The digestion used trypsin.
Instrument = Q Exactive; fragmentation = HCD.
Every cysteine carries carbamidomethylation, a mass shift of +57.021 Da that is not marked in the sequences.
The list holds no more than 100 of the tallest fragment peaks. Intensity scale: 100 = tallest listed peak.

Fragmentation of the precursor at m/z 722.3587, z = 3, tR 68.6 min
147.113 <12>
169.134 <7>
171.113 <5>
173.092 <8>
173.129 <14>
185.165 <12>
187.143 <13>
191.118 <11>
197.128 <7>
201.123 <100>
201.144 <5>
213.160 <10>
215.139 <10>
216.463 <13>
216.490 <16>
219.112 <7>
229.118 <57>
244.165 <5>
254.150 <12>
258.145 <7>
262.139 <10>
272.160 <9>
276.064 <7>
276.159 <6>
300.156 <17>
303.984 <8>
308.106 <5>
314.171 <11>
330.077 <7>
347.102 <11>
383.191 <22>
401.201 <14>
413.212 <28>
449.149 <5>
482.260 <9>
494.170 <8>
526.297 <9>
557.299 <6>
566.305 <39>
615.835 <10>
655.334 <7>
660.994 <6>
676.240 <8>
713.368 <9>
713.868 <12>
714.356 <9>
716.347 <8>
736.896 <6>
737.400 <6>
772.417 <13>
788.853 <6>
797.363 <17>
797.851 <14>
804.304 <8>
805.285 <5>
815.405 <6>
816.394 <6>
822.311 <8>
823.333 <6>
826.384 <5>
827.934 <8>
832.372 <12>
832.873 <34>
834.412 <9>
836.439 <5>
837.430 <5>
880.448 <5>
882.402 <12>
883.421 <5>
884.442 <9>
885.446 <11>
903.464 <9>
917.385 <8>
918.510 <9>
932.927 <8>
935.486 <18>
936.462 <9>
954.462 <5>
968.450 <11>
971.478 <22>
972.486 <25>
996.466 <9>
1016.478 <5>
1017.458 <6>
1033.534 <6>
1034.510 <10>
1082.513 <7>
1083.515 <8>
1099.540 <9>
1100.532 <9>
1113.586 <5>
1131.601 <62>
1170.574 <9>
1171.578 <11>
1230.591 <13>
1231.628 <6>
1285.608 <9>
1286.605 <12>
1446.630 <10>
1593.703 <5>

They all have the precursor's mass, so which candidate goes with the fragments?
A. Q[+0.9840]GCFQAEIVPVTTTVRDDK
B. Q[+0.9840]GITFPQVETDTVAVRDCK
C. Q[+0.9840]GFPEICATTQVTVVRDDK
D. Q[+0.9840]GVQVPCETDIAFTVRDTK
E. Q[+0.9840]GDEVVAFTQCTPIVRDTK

(A)
Matches among the b and y ions: 13 for A, 3 for B, 2 for C, 2 for D and 1 for E.

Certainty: 85%
Fragment annotation: {"147.113": "y(1)", "262.139": "y(2)", "314.171": "int. AEI", "330.077": "b(3)-NH3", "347.102": "b(3)", "494.170": "b(4)", "557.299": "y(10)-H2O^2", "566.305": "y(10)^2", "615.835": "y(11)^2", "676.240": "b(6)-NH3", "716.347": "parent-H2O^3", "736.896": "y(13)^2", "737.400": "y(13)^2 M+1", "772.417": "y(14)^2", "804.304": "b(7)-H2O", "805.285": "b(7)-NH3", "822.311": "b(7)", "827.934": "y(15)-NH3^2", "836.439": "y(15)^2", "917.385": "b(8)-H2O", "935.486": "y(8)", "1113.586": "y(10)-H2O", "1131.601": "y(10)", "1230.591": "b(11)"}